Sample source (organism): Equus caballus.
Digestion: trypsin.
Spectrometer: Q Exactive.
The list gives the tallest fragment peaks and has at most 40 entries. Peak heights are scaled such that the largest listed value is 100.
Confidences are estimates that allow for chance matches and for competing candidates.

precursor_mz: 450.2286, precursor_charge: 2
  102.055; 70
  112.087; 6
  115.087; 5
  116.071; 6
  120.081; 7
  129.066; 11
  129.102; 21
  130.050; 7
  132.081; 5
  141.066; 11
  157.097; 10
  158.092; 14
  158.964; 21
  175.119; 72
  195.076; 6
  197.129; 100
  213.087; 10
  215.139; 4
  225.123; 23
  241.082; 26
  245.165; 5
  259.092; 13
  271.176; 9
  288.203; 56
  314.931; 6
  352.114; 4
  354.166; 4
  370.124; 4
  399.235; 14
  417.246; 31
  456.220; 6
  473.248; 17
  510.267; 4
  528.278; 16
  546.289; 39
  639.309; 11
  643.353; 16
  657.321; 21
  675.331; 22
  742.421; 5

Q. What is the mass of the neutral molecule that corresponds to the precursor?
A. 898.443 Da, the result of (m/z minus 1.00728) times 2.

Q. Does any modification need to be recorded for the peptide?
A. Yes. Mods: cyclisation to pyroglutamate on the N-terminus.

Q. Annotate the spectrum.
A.
* 102.055 = E immonium
* 112.087 = R-NH3 immonium
* 158.092 = y1-NH3
* 175.119 = y1
* 197.129 = a2
* 225.123 = b2
* 241.082 = int EE-H2O
* 259.092 = int EE
* 271.176 = y2-NH3
* 288.203 = y2
* 354.166 = b3
* 399.235 = y3-H2O
* 417.246 = y3
* 528.278 = y4-H2O
* 546.289 = y4
* 657.321 = y5-H2O
* 675.331 = y5

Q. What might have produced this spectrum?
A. (pyro)-QLEEELR, 0.99

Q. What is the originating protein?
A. Tropomyosin alpha-4 chain (TPM2, F7A281), residues 192 to 198.